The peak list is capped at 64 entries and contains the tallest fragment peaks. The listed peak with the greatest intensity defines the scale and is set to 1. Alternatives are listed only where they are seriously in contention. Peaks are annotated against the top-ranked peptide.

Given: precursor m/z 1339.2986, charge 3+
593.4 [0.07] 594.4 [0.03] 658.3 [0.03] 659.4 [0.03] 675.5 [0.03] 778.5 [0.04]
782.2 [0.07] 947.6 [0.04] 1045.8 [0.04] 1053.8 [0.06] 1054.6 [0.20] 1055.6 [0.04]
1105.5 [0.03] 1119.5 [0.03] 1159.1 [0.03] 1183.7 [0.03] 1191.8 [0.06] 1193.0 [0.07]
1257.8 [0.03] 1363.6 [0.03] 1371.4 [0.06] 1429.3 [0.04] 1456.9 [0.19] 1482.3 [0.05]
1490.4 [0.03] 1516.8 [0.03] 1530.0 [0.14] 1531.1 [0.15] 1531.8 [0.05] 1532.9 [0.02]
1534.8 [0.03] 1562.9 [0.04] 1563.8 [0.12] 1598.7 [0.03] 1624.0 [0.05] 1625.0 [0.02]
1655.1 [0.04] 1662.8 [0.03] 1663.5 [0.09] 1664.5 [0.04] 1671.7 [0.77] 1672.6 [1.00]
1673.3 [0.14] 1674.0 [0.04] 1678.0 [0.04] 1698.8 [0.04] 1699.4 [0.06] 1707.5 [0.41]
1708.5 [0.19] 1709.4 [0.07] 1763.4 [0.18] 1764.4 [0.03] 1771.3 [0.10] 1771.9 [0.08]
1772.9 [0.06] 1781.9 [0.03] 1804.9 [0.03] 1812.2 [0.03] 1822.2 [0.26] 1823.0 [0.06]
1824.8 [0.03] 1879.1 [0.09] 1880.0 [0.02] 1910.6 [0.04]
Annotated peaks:
y(5): 593.4
y(7) +GQ: 778.5
y(9) +YL: 1054.6
y(10) +H: 1191.8
y(14): 1562.9
y(15) +D: 1678.0
y(16) +F: 1824.8
y(24)++: 1371.4
y(27)++ +FGL: 1530.0
y(30)++ +PSV: 1671.7
y(32)++ +QA: 1771.3
b(6): 675.5
b(10): 1105.5
b(6)-NH3: 658.3
y(5) isotope: 594.4
y(9) isotope: 1055.6
Top hit: NM[+15.9949]LTQAPSVFGLWATFEPNAFDGQDAHYLGQPGYEK
Reliability: fairly high, 90%
PTMs: oxidation on M2
Calculated monoisotopic mass: 4014.8523 Da
Intensity explained: 28%
Source protein: MCP methyl chemotaxis protein (mcp, Q6MKA4)
Organism: Bdellovibrio bacteriovorus
Observed mass: 4014.874 Da
Residues the ladder does not order: N1-T4, Q5-A6, P7-V9, G11-L12, W13-A20, G23-A26, Y28-L29, G30-Q31, P32-K36

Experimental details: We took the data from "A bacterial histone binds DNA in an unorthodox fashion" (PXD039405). Experimental condition: organism: Bdellovibrio bacteriovorus; material: cells; extract: sucrose gradient top fraction (soluble cytosolic proteins); method: LTQ Orbitrap Velos, CID, 120 min stepped gradient. Protein cleavage by trypsin. For these spectra the fragmentation method was CID. Fragment tolerance: 0.5 m/z.